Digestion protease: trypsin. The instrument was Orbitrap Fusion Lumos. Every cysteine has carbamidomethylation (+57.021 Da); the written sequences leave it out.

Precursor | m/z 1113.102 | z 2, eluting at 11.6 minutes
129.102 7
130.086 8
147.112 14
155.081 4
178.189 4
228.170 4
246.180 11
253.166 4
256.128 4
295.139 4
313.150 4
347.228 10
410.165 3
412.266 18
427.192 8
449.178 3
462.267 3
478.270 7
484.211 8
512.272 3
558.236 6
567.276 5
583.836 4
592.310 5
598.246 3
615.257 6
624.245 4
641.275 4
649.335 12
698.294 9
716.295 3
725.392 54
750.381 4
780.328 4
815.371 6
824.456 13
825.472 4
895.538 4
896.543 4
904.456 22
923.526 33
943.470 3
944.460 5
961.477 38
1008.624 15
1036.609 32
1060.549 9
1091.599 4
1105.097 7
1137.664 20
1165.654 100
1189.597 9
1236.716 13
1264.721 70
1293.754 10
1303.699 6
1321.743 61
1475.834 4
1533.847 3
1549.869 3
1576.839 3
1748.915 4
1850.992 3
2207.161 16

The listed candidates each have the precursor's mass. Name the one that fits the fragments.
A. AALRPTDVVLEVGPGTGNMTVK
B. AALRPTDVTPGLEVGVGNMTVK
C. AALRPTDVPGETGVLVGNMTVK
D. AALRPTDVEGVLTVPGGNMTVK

Answer: A
Count the b and y ions that match: 20 for A, 10 for B, 10 for C and 10 for D.

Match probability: 99%
Explained peaks:
147.112 → y1
246.180 → y2
347.228 → y3
478.270 → y4
592.310 → y5
649.335 → y6
750.381 → y7
904.456 → y9
961.477 → y10
1060.549 → y11
1189.597 → y12
412.266 → b4
725.392 → b7
824.456 → b8
923.526 → b9
1036.609 → b10
1165.654 → b11
1264.721 → b12
1321.743 → b13
1475.834 → b15
129.102 → y1-H2O
130.086 → y1-NH3
943.470 → y10-H2O
944.460 → y10-NH3
228.170 → a3
895.538 → a9
1008.624 → a10
1137.664 → a11
1293.754 → a13
155.081 → GP internal
256.128 → PGT internal
313.150 → GPGT internal
427.192 → PGTGN internal
512.272 → PTDVV internal
558.236 → PGTGNM internal
896.543 → a9 M+1